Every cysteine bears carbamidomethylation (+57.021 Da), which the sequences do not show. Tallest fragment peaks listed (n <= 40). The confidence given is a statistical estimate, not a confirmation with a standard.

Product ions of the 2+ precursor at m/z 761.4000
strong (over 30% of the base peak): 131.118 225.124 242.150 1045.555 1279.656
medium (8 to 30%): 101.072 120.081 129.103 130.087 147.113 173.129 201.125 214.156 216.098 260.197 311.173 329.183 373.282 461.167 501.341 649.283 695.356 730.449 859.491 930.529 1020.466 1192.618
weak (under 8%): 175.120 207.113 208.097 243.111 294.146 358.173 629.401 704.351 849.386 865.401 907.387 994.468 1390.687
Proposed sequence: IQSFDAETQQLLK at M+1
Chance of being right: 90%
Lower-ranked matches: n/a
Formula: C67H109N17O23
Theoretical neutral mass: 1519.7882 Da
Share of listed intensity explained: 77%
Bond coverage: 11 of 12
Species: Homo sapiens
Neutral mass: 1520.785 Da (M+1 peak)
Order not fixed by the main ion series: I1-Q2
Identified fragments: immonium Q (101.072); immonium F (120.081); y1-H2O (129.103); y1-NH3 (130.087); y1 (147.113); a2 (214.156); internal QS (216.098); b2-NH3 (225.124); b2 (242.150); y2 (260.197); b3-H2O (311.173); b3 (329.183); internal TQQ (358.173); y3 (373.282); y4 (501.341); y5 (629.401); y12-H2O(2+) (695.356); y6 (730.449); y7 (859.491); y8 (930.529); b9 (1020.466); y9 (1045.555); y10 (1192.618); y11 (1279.656); y12-NH3 (1390.687)

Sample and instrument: Material from Homo sapiens was analysed. Conditions of this sample: material: cell line. Proteins were cut into peptides with trypsin. The spectra were recorded with HCD fragmentation.